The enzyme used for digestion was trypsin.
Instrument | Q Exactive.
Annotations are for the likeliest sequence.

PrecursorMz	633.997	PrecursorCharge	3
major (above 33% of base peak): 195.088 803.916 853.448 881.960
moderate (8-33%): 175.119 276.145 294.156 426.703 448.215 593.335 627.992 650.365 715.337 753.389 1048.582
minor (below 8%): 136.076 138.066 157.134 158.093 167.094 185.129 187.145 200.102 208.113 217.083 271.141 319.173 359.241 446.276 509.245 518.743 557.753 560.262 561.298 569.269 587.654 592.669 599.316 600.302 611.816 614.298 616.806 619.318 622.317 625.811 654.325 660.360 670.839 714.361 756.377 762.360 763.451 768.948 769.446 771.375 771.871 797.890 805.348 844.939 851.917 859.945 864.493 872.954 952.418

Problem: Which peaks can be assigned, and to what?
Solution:
- y1, 175.119
- y3, 359.241
- y4, 446.276
- y6, 650.365
- y7, 763.451
- y8, 864.493
- y10, 1048.582
- y12^2, 660.360
- y14^2, 753.389
- y15^2, 803.916
- y16^2, 853.448
- y17^2, 881.960
- b2, 195.088
- b3, 294.156
- b8^2, 426.703
- b10^2, 518.743
- b11^2, 569.269
- b12^2, 625.811
- b13^2, 654.325
- b15^2, 771.375
- y1-NH3, 158.093
- y16-NH3^2, 844.939
- y17-H2O^2, 872.954
- b3-H2O, 276.145
- b11-H2O^2, 560.262
- b12-H2O^2, 616.806
- b15-H2O^2, 762.360
- b16-H2O^2, 797.890
- a2, 167.094
- precursor-H2O^3, 627.992
- int AI-CO, 157.134
- int AI, 185.129
- b15^2 13C, 771.871

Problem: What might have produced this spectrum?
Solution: {"HGVTGERDPSTIGFSAIR": "high, 99%"}

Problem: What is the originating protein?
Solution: 4-hydroxy-tetrahydrodipicolinate reductase (dapB, A0ABD6PX72, Burkholderia ubonensis), residues 189 to 206.

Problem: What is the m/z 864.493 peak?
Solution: The identity of the m/z 864.493 peak is y8: the last 8 residues (TIGFSAIR), charge 1+.